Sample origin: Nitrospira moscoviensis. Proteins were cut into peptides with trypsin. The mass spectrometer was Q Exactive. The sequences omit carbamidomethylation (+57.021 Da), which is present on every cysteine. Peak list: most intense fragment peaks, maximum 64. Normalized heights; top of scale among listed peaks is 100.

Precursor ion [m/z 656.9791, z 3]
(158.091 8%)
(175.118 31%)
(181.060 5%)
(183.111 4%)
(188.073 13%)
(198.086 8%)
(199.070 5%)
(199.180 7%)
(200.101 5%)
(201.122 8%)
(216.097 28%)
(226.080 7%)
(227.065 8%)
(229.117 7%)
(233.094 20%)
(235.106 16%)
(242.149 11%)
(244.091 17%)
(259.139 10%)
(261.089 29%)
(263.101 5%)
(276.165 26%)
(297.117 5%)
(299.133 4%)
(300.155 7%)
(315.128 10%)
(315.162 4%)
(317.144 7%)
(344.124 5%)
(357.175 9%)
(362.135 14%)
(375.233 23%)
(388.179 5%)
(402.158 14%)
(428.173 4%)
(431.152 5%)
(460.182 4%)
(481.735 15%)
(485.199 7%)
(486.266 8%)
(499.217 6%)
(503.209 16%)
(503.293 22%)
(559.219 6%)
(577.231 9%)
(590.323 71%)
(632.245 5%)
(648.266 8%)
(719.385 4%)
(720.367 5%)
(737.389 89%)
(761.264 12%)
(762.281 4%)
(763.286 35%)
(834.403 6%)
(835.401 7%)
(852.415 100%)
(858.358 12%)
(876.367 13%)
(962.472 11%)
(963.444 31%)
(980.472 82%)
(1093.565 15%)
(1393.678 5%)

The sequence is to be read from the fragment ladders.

The precursor ion (m/z 656.9791, charge 3+) has a neutral mass of 1967.915 Da.

y ions in order from the C-terminus, measured from water plus a proton (19.018):
y1 175.118: +156.100 = R
y2 276.165: +101.047 = T
y3 375.233: +99.068 = V
y4 503.293: +128.060 = Q
y5 590.323: +87.030 = S
y6 737.389: +147.066 = F
y7 852.415: +115.026 = D
y8 980.472: +128.057 = Q
y9 1093.565: +113.093 = L/I
Between the last y ion and the whole peptide (MH+): 875.36 = a stretch that the mass alone does not identify

Reading the b ions from the N-terminus, with a proton (1.007) as the start:
b2 261.089: +260.082 = possibly E + M
b3 362.135: +101.046 = T
b5 577.231: +215.096 = possibly N + T, or Q + S
b6 648.266: +71.035 = A
b7 763.286: +115.020 = D
b8 876.367: +113.081 = L/I

Result: [gap 260.082]T[gap 215.096]ADLLQDFSQVTR, incomplete where a mass is shown. Mass does not tell L from I, so L stands for either.

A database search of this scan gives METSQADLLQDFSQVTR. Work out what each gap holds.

ME weighs 260.083, for the gap of 260.082.
SQ weighs 215.091, for the gap of 215.096.
The whole peptide comes to 1967.926 Da, against 1967.915 measured.

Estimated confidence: almost certain
Interpreted peaks: y1-NH3 (158.091); y1 (175.118); int(VT-H2O) (183.111); int(SQ-H2O) (198.086); int(QA) (200.101); int(VT) (201.122); int(SQ) (216.097); int(DL) (229.117); a2 (233.094); int(FS) (235.106); int(LQ) (242.149); int(QD) (244.091); y2-NH3 (259.139); b2 (261.089); int(DF) (263.101); y2 (276.165); int(TSQ-H2O) (299.133); int(ADL) (300.155); int(QAD) (315.128); int(SQV) (315.162); int(TSQ) (317.144); b3-H2O (344.124); int(LQD) (357.175); b3 (362.135); y3 (375.233); int(TSQA) (388.179); int(SQAD) (402.158); b4-H2O (431.152); y8-H2O^2 (481.735); y4-NH3 (486.266); y4 (503.293); b5-H2O (559.219); b5 (577.231); y5 (590.323); b6 (648.266); y6-H2O (719.385); y6-NH3 (720.367); y6 (737.389); b7 (763.286); y7-H2O (834.403); y7-H2O 13C (835.401); y7 (852.415); b8-H2O (858.358); b8 (876.367); y8-H2O (962.472); y8-NH3 (963.444); y8 (980.472); y9 (1093.565)